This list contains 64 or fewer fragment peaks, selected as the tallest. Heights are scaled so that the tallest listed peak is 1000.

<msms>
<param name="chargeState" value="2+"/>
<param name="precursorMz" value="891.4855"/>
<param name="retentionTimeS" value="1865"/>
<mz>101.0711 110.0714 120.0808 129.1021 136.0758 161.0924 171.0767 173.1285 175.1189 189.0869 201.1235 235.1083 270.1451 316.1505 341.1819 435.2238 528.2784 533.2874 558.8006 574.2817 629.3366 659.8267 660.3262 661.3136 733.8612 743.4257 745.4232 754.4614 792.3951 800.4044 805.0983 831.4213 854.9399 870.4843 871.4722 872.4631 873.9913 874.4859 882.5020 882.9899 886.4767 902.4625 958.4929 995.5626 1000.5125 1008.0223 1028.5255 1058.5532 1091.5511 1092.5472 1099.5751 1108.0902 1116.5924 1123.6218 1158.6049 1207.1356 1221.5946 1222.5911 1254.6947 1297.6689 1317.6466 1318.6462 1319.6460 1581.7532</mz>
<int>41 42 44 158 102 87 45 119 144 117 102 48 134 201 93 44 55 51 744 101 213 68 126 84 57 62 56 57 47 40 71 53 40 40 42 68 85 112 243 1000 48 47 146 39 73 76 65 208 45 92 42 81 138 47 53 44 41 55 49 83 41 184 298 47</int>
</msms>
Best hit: REIESWNLPVVQGVR [60%]
Neutral mass: 1780.956 Da
Peak assignments:
175.1189: y1
1028.5255: b8
754.4614: y7
528.2784: b4
1254.6947: y11
101.0711: imm(Q)
Likely co-fragmented peptide: TVDFPEGYEIPSGVNR (2+, m/z 890.43): b2 201.1235, b3 316.1505, y6 629.3366, y10 1091.5511, y12 1317.6466

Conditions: Species sampled: Akkermansia muciniphila ATCC BAA-835. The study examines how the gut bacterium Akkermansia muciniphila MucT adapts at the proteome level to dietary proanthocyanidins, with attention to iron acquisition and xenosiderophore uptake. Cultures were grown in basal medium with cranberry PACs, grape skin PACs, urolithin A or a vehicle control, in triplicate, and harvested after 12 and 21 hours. Sample details: strain: MucT (ATCC BAA-835); material: cells; medium: basal medium; treatment: vehicle control; time: 12 h. Digestion of the proteins employed trypsin. Precursors were fragmented using HCD; instrument: Orbitrap Exploris 480.